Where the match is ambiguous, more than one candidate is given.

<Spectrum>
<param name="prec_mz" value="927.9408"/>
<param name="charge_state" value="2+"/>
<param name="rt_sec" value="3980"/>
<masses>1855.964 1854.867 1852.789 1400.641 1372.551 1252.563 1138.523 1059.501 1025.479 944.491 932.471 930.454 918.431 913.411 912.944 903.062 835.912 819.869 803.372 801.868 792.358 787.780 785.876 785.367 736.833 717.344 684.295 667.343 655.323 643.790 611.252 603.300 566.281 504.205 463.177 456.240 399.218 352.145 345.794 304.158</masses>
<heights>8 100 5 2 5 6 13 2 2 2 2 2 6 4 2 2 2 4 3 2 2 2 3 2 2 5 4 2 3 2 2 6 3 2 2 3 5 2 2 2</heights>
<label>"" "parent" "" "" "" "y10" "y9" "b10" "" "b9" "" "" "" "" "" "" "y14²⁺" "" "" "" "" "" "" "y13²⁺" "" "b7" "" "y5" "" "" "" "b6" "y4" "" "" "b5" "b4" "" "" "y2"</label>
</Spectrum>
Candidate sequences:
1) SPTIGFNNLDETYVER [0.99]
Calculated mass: 1853.8796 Da | Mass error: -6.7 ppm | Backbone bonds with an ion: 11 of 15 | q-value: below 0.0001 | Protein's organism: Bos taurus

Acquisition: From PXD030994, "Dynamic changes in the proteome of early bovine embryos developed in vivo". The origin of the sample is Bos taurus. Embryo pools lysed, reduced, alkylated and Trypsin/LysC digested with PreOmics iST kit; one embryo-equivalent (~300 ng) on Aurora C18 nanoLC column, 120 min gradient, timsTOF Pro DDA-PASEF; spectral counting quantification. The sample: strain: Holstein (donor dams); material: pooled embryos; setting: developed in vivo; time: 8-12 cell stage. Digested with trypsin. Spectrometer: timsTOF Pro.